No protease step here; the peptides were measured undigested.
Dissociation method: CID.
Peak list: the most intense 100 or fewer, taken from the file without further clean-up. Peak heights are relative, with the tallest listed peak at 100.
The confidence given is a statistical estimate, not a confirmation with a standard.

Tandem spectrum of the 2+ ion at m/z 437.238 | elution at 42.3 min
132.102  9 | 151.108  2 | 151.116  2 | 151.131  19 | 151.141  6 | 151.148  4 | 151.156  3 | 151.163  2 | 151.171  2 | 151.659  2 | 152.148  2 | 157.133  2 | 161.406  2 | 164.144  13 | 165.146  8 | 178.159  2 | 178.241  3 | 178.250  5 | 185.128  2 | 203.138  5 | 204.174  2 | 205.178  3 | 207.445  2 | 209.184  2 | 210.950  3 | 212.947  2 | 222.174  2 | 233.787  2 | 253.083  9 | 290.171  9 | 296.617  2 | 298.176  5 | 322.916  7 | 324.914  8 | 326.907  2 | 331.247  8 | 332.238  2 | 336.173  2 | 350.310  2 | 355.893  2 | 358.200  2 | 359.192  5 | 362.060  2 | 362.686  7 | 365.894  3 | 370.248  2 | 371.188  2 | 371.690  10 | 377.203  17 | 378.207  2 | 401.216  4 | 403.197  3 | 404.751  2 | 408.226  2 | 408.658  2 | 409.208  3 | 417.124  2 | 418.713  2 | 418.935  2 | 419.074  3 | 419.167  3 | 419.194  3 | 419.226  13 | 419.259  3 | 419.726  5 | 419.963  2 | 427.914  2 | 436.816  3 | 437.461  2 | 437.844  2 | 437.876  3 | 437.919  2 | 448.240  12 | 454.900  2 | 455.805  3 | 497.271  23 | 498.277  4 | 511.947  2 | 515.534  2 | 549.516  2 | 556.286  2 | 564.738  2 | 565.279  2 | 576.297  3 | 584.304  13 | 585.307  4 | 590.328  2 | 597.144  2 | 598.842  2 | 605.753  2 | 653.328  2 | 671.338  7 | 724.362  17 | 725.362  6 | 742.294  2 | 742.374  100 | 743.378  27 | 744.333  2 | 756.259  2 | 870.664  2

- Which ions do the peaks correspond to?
  132.10 is y1, 185.13 is y2-H2O, 203.14 is y2, 290.17 is y3, 298.18 is b3, 359.19 is y4-H2O, 377.20 is y4, 378.21 is y4 isotope, 408.23 is b4-H2O, 409.21 is b4-NH3, 448.24 is y5, 497.27 is b5, 498.28 is b5 isotope, 576.30 is y6, 584.30 is b6, 585.31 is b6 isotope, 653.33 is b7-H2O, 671.34 is b7, 724.36 is b8-H2O, 725.36 is b8-H2O isotope, 742.37 is b8, 743.38 is b8 isotope

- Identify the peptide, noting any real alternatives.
  SPLQASSAL
Confidence: very strong, 99%